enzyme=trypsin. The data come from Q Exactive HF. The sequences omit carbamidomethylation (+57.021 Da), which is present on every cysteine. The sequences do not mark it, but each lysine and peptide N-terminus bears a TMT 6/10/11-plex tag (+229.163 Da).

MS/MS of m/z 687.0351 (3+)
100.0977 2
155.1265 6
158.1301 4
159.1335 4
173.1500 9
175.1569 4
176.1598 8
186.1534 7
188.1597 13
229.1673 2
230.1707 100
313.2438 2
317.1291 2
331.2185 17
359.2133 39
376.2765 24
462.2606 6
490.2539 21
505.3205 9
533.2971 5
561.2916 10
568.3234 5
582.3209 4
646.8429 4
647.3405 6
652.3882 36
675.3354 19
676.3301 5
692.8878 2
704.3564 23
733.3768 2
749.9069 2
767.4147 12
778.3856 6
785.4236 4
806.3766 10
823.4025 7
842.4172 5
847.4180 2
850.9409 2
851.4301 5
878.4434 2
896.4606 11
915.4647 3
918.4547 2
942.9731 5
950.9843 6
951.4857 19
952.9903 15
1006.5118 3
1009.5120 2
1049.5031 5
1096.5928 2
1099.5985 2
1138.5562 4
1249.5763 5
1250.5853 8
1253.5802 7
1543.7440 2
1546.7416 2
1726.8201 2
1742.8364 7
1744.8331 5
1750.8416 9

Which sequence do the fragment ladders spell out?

The neutral mass is 2058.083 Da for the 3+ precursor at m/z 687.0351.

y series (read from the C-terminus; start 19.018, water plus a proton):
y1 376.2765: +357.2587 = K(+229.16)
y2 505.3205: +129.0440 = E
y3 652.3882: +147.0677 = F
y4 767.4147: +115.0265 = D
y5 896.4606: +129.0459 = E
From the final y ion to the whole peptide (MH+): 1162.63 = a gap of unknown composition

Reading from the N-terminal end, the b series starts at a proton (1.007):
b1 359.2133: +358.2060 = E with the terminal +229.16
b2 490.2539: +131.0406 = M
b3 561.2916: +71.0377 = A
b4 675.3354: +114.0438 = N
b5 806.3766: +131.0412 = M

Joining the ladders at b 806.3766 and y 896.4606: 357.26 = K(+229.16)

The peptide in the match is EMANMKEDFEK, at 2058.073 Da by calculation.

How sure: 99%
Assigned peaks:
- 230.1707: cleaved tag
- 317.1291: MAN internal
- 331.2185: a1
- 359.2133: b1
- 376.2765: y1
- 462.2606: a2
- 490.2539: b2
- 505.3205: y2
- 533.2971: a3
- 561.2916: b3
- 582.3209: b6²⁺
- 646.8429: b7²⁺
- 647.3405: a4
- 652.3882: y3
- 675.3354: b4
- 692.8878: y7²⁺
- 704.3564: b8²⁺
- 733.3768: MKED internal
- 749.9069: y8²⁺
- 767.4147: y4
- 778.3856: a5
- 785.4236: y9²⁺
- 806.3766: b5
- 842.4172: b10²⁺
- 850.9409: y10²⁺
- 878.4434: y5-H2O
- 896.4606: y5